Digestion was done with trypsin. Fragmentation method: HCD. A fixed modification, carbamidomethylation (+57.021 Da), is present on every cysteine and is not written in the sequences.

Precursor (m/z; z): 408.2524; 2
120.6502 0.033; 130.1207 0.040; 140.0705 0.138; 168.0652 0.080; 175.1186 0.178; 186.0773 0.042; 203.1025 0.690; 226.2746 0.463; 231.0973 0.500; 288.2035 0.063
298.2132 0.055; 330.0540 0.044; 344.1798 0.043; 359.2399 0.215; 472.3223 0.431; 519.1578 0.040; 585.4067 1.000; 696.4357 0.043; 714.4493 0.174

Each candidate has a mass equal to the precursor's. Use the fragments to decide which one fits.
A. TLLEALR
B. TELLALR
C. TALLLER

Option: B; peptide: TELLALR.

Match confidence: confident
Assigned peaks:
175.1186  y1
203.1025  a2
231.0973  b2
288.2035  y2
298.2132  internal LLA
344.1798  b3
359.2399  y3
472.3223  y4
585.4067  y5
696.4357  y6-H2O
714.4493  y6